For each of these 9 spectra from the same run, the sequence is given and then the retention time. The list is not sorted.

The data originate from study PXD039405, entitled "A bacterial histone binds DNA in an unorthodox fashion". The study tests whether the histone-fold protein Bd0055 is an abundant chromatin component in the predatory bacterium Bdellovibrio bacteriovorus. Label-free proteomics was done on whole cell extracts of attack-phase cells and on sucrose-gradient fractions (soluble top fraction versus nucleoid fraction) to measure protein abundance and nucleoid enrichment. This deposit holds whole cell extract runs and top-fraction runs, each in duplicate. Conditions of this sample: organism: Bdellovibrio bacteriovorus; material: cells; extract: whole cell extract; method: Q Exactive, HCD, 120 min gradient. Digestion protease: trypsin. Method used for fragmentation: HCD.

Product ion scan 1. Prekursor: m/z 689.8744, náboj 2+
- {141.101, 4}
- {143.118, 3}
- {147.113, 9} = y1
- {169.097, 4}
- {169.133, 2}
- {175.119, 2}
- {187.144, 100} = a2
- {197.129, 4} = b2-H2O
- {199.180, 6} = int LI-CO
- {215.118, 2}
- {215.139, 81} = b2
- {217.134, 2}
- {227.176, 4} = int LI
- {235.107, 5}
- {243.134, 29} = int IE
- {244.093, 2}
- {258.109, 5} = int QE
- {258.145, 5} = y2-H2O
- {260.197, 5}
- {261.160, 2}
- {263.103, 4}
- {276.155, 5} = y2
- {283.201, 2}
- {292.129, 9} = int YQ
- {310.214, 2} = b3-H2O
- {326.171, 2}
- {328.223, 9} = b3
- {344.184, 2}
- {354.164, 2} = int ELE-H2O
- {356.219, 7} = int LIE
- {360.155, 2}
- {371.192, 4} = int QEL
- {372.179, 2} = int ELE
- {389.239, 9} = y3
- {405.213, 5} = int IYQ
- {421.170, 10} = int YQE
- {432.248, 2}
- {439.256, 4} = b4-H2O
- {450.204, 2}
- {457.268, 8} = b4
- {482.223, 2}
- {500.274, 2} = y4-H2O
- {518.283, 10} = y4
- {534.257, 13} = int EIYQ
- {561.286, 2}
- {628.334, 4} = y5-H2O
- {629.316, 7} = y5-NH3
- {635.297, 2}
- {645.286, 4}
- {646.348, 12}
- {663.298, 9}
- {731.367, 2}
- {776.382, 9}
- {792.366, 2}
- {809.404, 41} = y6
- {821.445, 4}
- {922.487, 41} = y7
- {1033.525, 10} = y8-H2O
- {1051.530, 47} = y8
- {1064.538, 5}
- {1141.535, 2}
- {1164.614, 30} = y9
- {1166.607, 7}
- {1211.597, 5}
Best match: TLIEIYQELEK, probability 0.99
Probably mixed in: APFDQFLEGDIK, 2+, precursor 690.35. Ions: 169.097 = b2, 260.197 = y2, 432.248 = y4, 561.286 = y5, 821.445 = y7, 1211.597 = y10
Elution time: 125.5 minutes

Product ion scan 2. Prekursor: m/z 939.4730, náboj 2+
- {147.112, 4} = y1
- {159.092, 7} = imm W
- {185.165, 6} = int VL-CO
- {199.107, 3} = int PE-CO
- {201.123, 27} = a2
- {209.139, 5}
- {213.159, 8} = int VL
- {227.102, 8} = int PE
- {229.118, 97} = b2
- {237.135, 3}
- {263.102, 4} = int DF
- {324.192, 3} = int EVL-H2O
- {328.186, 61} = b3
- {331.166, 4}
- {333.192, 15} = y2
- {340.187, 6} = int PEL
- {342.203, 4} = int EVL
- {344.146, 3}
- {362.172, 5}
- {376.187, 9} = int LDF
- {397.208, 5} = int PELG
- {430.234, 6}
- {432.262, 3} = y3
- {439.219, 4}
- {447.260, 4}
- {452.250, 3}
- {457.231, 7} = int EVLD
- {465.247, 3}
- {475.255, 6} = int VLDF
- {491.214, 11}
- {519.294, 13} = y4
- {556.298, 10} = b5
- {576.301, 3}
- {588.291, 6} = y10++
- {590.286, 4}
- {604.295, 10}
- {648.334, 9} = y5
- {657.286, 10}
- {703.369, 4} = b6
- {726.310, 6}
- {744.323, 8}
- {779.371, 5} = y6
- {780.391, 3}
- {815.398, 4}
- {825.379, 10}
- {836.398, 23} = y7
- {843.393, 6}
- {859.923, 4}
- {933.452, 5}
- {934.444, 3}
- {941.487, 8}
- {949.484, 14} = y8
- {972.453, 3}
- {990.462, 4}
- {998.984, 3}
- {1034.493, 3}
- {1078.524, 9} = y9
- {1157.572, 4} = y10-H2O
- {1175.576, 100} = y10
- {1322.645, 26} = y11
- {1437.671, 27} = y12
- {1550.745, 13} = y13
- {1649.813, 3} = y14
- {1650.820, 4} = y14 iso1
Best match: VEVLDFPELGMESVWK, probability 0.99
Elution time: 136.9 minutes

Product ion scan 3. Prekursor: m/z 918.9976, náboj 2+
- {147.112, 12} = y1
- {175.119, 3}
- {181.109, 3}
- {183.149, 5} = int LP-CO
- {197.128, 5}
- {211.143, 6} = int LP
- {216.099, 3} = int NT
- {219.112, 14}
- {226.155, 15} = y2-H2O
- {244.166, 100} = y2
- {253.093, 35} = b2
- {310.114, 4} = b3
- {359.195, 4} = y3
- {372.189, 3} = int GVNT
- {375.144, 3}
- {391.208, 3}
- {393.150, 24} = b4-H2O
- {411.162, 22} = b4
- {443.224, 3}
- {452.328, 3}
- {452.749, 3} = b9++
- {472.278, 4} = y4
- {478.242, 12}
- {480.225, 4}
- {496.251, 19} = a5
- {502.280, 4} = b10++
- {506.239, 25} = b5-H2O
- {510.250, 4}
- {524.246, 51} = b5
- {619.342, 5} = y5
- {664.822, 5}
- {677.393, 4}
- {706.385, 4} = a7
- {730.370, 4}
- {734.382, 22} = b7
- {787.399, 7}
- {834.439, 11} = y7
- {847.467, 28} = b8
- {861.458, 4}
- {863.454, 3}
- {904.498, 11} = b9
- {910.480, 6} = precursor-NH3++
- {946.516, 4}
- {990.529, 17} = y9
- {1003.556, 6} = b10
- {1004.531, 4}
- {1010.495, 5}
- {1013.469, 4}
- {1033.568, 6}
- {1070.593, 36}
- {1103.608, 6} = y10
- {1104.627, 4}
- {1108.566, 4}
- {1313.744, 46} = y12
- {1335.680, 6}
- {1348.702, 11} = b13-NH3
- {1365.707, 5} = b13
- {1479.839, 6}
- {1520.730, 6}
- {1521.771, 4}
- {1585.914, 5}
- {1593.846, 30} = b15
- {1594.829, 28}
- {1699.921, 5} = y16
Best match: HDGTLPIIGVNTFIDPK, probability 0.99
Elution time: 123.5 minutes

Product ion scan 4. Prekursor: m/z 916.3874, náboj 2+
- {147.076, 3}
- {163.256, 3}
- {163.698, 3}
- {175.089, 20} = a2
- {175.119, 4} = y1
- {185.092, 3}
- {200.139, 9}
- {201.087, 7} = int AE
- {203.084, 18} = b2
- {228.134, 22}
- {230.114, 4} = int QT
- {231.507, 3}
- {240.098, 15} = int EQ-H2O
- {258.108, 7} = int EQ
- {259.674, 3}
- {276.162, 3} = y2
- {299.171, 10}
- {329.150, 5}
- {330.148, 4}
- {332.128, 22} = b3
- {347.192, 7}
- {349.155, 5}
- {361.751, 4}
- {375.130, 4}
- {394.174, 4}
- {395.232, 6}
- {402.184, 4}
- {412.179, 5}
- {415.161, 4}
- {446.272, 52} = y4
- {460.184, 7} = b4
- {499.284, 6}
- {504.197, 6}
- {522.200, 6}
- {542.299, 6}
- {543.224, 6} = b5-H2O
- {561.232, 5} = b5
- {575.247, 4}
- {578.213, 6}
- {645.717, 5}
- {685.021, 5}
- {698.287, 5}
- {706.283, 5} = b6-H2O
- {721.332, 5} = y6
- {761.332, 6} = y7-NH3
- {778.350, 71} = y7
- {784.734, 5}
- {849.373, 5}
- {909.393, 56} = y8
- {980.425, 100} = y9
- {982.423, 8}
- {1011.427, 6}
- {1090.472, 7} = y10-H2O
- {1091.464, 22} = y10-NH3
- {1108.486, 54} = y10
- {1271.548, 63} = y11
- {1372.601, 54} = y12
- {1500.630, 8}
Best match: MAEQTYQAMGC[Carbamidomethyl]DGLTR, probability 0.90
Elution time: 82.5 minutes

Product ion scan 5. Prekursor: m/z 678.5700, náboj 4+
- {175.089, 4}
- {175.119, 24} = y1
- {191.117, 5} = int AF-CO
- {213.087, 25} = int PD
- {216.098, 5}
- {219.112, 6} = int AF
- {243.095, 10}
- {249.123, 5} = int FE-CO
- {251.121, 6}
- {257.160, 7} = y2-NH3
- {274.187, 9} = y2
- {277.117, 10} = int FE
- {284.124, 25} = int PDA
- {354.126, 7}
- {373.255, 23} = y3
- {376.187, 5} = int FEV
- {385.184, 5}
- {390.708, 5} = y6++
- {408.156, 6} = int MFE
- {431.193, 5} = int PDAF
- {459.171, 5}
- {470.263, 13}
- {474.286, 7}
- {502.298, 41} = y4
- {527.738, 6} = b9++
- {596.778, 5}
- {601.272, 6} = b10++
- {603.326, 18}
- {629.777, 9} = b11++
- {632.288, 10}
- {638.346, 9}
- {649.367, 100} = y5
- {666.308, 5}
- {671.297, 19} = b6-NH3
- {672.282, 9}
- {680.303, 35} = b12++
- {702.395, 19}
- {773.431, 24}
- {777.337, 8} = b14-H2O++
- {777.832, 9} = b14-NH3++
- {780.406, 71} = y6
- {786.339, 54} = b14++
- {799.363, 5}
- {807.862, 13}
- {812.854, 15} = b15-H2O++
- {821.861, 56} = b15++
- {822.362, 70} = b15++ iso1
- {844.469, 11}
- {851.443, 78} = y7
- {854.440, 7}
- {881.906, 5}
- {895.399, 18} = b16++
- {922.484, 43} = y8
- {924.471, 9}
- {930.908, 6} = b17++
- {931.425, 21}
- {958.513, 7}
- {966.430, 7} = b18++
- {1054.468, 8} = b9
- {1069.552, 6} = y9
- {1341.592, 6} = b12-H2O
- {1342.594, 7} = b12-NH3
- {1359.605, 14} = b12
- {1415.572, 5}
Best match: KVEEAMNHDFGTPDAFAAMFEVVR, probability 0.99
Elution time: 126.1 minutes

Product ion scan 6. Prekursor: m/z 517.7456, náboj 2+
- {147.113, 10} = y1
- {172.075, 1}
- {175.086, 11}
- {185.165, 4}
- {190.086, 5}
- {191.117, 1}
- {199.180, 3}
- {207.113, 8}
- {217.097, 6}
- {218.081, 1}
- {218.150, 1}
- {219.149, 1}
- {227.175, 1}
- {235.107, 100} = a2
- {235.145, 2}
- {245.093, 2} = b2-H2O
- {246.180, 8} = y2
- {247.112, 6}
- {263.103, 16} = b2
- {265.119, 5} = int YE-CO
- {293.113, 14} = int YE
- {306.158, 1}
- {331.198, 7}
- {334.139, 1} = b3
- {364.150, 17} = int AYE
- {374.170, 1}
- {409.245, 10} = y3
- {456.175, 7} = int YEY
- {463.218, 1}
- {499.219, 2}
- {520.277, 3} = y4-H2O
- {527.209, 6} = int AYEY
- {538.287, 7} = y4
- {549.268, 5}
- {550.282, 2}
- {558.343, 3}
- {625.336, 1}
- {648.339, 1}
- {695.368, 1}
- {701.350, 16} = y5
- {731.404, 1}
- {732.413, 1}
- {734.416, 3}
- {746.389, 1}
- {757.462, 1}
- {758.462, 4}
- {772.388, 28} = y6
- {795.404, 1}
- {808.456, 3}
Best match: DFAYEYVK, probability 0.99
Elution time: 91.8 minutes

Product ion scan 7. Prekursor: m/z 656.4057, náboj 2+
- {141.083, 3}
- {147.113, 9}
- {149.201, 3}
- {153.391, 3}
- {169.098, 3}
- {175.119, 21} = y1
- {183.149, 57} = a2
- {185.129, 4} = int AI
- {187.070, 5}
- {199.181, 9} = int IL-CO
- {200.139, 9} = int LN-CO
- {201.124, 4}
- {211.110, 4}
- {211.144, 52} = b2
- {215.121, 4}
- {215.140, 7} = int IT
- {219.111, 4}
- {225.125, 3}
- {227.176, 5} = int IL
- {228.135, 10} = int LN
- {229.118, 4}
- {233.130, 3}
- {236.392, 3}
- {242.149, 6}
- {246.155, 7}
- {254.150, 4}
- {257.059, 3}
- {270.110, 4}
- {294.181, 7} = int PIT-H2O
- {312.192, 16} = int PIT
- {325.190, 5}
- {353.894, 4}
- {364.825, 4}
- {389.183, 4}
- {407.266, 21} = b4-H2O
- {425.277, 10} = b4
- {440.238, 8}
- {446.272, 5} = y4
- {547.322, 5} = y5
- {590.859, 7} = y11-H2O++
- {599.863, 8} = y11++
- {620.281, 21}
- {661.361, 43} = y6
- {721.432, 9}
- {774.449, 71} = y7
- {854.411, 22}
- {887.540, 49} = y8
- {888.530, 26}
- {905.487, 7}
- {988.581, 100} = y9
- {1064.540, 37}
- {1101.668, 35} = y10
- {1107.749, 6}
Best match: LPITILNTSAIR, probability 0.99
Elution time: 117.1 minutes

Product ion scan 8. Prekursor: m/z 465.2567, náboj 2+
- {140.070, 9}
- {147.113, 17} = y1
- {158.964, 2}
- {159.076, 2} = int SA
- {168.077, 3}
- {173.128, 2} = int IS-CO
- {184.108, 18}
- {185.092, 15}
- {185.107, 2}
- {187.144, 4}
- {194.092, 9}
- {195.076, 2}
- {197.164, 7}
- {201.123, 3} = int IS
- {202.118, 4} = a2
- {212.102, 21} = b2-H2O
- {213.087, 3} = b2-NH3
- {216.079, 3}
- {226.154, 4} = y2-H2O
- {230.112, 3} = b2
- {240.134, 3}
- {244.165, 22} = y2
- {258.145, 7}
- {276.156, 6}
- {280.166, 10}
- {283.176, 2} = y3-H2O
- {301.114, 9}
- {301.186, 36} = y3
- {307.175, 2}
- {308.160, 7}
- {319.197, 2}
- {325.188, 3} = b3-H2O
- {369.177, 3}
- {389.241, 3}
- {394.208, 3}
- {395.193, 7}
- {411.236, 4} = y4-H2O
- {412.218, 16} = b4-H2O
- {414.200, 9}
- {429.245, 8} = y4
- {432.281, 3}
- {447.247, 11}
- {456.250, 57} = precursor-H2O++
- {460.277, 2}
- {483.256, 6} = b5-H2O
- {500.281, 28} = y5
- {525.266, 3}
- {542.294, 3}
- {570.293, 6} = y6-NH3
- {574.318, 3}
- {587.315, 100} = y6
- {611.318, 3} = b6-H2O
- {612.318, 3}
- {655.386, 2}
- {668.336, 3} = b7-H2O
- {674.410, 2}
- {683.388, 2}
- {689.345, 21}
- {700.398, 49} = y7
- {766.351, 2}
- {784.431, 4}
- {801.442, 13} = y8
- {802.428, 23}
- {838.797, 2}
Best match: QTISAQGPK, probability 0.99
Probably mixed in: KIDNALEK, 2+, precursor 465.77. Ions: 276.156 = y2, 389.241 = y3, 460.277 = y4, 542.294 = b5, 574.318 = y5, 689.345 = y6, 802.428 = y7
Elution time: 38.3 minutes

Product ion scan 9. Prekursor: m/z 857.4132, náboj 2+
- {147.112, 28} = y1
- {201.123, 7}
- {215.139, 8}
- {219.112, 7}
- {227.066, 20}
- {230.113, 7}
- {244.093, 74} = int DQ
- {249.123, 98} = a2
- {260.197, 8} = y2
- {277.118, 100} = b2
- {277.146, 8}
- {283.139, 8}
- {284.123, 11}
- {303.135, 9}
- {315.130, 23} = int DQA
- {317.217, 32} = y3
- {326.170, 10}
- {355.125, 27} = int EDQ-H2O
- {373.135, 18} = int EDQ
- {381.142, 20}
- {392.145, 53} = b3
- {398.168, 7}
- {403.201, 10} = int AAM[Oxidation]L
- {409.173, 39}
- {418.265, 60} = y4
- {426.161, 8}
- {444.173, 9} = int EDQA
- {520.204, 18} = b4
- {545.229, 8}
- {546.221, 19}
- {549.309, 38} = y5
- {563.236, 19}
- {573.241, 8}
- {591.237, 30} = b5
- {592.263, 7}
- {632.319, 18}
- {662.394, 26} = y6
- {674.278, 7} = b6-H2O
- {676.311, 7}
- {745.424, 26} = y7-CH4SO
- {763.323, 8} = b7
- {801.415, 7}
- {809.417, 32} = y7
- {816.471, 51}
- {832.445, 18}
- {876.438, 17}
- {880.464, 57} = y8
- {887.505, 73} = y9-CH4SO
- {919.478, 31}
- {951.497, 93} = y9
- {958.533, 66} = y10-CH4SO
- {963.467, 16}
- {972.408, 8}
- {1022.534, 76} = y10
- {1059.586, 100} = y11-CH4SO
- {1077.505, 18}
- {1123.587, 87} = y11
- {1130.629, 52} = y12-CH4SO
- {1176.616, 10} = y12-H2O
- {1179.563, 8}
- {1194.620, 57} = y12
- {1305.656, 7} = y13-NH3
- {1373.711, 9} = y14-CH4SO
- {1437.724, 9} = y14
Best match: FEDQATAAAM[Oxidation]LMTGIK, probability 0.99
Elution time: 121.2 minutes